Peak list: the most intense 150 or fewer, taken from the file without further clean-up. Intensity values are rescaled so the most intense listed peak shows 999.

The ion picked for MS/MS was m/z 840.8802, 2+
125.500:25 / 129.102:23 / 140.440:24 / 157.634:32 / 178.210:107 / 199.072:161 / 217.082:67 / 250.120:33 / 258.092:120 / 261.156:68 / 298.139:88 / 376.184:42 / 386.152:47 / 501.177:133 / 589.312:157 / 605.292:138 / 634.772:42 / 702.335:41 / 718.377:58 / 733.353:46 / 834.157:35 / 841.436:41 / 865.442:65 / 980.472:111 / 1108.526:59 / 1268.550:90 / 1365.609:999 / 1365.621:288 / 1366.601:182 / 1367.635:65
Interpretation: ESVPC[Carbamidomethyl]QDFLTQDNK (prob. 99%)
Theoretical neutral mass: 1679.7461 Da; Mass error: -0.2 ppm; From protein: Large ribosomal subunit protein uL3m (LOC113493294, A0A7E5VFE7); Species: Trichoplusia ni; Neutral mass: 1679.746 Da
Labelled peaks: y1-H2O (129.102), b2-H2O (199.072), b2 (217.082), int PC[Carbamidomethyl] (258.092), y2 (261.156), b3-H2O (298.139), y3 (376.184), int PC[Carbamidomethyl]Q (386.152), int PC[Carbamidomethyl]QD (501.177), y5 (605.292), y10++ (634.772), y6 (718.377), y7 (865.442), y8 (980.472), y9 (1108.526), y10 (1268.550), y11 (1365.609), y11 13C (1366.601)

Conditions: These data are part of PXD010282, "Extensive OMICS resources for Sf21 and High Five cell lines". Organisms in this study: Spodoptera frugiperda and Trichoplusia ni. Recorded for this sample: strain: High Five; material: cells; extract: tryptic peptides, high pH reversed-phase prefractionated; method: MaxQuant Andromeda peak list, HCD FTMS. Cleaved with trypsin. The software merged each recognised isotope cluster into one peak at charge 1.